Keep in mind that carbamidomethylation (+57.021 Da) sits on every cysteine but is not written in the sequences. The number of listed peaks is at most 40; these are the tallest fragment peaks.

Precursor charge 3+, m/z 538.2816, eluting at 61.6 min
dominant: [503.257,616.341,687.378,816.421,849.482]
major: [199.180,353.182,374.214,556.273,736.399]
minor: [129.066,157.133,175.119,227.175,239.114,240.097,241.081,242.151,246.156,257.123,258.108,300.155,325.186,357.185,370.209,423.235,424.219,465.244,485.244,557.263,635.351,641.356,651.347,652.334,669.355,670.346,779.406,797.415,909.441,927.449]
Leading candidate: QQLADLQEALEQAR - 0.99
Theoretical neutral mass: 1611.8216 Da | Cleavages seen: 11 of 13 | Protein: Uncharacterized protein (SMACR_04508, A0A8S8ZUT6) | Residues: 1065-1078 | Residues whose order the peaks leave open: A4-D5
What each peak is: 175.119 [y1], 246.156 [y2], 374.214 [y3], 503.257 [y4], 616.341 [y5], 687.378 [y6], 816.421 [y7], 257.123 [b2], 370.209 [b3], 556.273 [b5], 669.355 [b6], 797.415 [b7], 357.185 [y3-17], 485.244 [y4-18], 670.346 [y6-17], 927.449 [y8-17], 239.114 [b2-18], 240.097 [b2-17], 353.182 [b3-17], 423.235 [b4-18], 424.219 [b4-17], 651.347 [b6-18], 652.334 [b6-17], 779.406 [b7-18], 242.151 [int QL], 258.108 [int QE], 300.155 [int LAD]

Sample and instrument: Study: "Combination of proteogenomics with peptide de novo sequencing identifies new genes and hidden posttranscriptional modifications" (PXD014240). The sample originates from Sordaria macrospora. Sample conditions: strain: R19027 (wild type); genotype: wild type; genome: PRJNA391581; material: mycelium; time: 7 days; medium: BMM liquid medium; method: trypsin digestion, pH 8. Proteins were digested with trypsin.